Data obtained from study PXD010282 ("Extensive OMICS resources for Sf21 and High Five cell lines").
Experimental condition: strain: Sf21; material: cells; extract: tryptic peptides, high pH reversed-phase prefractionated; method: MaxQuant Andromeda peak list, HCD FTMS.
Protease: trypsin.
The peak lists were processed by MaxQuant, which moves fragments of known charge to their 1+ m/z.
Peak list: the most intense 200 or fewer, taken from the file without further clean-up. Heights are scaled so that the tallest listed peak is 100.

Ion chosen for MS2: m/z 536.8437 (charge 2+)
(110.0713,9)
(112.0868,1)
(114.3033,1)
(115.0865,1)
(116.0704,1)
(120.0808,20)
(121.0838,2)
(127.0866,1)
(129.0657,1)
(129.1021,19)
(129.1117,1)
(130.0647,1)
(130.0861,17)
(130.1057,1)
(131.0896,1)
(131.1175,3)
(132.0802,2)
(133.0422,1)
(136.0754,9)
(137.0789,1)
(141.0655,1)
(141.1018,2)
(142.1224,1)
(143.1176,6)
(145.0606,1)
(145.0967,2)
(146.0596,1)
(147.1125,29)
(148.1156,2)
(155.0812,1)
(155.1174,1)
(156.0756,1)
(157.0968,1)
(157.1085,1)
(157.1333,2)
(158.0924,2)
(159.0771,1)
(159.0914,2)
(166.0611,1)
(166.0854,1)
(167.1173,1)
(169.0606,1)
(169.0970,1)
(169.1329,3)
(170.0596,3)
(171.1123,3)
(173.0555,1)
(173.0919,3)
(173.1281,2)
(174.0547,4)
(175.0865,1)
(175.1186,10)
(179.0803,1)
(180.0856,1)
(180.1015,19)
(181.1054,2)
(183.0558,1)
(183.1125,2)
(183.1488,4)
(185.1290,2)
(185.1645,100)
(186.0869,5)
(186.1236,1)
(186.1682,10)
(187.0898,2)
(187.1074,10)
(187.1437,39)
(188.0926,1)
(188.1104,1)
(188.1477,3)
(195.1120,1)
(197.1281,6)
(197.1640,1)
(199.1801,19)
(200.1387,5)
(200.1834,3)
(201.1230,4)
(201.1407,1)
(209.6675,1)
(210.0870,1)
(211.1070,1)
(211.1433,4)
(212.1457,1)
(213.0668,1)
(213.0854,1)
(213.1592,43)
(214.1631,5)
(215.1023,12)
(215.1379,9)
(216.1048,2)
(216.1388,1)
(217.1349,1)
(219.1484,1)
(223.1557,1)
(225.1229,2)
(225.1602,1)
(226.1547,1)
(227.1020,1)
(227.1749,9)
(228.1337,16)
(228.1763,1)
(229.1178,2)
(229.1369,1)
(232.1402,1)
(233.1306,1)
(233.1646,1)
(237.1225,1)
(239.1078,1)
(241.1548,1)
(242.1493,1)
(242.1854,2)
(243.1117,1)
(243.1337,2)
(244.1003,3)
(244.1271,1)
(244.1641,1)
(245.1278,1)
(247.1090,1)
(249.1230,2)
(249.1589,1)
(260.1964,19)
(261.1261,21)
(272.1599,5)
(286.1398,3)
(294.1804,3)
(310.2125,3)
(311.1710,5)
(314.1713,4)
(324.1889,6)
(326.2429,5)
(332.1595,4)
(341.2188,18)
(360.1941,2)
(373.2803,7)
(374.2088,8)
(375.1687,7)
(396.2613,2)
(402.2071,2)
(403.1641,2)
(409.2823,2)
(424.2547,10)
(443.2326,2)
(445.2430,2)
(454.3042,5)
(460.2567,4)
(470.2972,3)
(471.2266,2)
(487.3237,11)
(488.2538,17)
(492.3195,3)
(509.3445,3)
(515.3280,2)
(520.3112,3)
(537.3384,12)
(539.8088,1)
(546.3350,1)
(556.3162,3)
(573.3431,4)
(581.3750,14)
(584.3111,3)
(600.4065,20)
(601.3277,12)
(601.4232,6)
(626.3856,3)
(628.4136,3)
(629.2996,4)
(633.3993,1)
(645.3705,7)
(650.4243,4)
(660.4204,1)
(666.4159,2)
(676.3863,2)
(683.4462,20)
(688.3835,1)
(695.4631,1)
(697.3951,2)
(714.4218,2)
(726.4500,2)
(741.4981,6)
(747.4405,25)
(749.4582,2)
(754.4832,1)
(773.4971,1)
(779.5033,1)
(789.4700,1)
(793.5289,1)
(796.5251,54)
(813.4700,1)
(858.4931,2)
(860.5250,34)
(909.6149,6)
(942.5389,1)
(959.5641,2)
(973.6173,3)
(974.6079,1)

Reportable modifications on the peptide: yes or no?
Yes. Reportable: oxidation on M4.

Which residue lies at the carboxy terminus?
The residue is lysine (K).

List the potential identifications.
VLLM(ox)LNILK
Est. probability: 99%

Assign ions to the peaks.
y1 at 147.1125 | y2 at 260.1964 | y3 at 373.2803 | y4 at 487.3237 | y4 2+ at 244.1641 | y5 at 600.4065 | y6 at 747.4405 | y7 at 860.5250 | y8 at 973.6173 | b2 at 213.1592 | b3 at 326.2429 | y1-H2O at 129.1021 | y1-NH3 at 130.0861 | y2-H2O at 242.1854 | y4-NH3 at 470.2972 | y6-CH4SO at 683.4462 | y7-CH4SO at 796.5251 | y8-CH4SO at 909.6149 | b4-CH4SO at 409.2823 | a2 at 185.1645 | int(LNI) at 341.2188 | int(LLM(ox)) at 374.2088 | int(M(ox)LN) at 375.1687 | int(LNIL) at 454.3042 | int(LM(ox)LN) at 488.2538 | y1-NH3 isotope at 131.0896 | y1 isotope at 148.1156 | a2 isotope at 186.1682 | b2 isotope at 214.1631